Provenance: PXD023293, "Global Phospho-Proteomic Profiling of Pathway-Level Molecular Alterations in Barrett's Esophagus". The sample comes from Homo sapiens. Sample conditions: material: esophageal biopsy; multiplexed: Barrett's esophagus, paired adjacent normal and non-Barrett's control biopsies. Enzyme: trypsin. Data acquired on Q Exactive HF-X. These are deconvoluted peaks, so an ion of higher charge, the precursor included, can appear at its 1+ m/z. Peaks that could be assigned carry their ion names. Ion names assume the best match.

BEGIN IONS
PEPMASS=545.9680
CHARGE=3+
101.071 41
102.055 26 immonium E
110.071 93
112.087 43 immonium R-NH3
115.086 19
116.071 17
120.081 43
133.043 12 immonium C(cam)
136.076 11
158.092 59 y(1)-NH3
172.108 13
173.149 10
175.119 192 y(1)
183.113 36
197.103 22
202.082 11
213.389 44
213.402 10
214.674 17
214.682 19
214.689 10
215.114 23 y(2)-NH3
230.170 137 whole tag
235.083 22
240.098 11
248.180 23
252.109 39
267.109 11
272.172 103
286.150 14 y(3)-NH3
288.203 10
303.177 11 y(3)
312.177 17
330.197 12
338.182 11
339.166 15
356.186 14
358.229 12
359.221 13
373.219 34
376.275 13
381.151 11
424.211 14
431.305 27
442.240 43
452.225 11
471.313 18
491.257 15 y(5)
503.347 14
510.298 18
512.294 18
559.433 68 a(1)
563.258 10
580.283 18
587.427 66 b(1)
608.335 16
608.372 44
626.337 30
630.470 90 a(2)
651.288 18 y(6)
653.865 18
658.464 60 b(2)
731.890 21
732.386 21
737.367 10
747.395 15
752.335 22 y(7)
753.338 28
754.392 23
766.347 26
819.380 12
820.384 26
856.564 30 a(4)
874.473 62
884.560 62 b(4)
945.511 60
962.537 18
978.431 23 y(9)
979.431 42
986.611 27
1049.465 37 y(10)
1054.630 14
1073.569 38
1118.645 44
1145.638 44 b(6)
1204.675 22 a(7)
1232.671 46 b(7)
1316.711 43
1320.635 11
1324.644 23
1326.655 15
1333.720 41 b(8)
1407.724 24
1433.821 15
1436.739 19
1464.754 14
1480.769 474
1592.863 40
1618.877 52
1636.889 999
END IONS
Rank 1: [TMT6plex]-K[TMT6plex]APETC[Carbamidomethyl]STAGR (0.99)
Modifications: a TMT 6/10/11-plex tag on the N-terminus, a TMT 6/10/11-plex tag on K1 and carbamidomethylation on C6
Calculated mass: 1634.8816 Da
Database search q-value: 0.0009
Protein match: Testis-specific Y-encoded-like protein 5 (TSPYL5, Q86VY4)
Protein positions: 148-158
Protein's organism: Homo sapiens
Measured neutral mass: 1634.882 Da
Order not fixed by the main ion series: P3-E4, A9-G10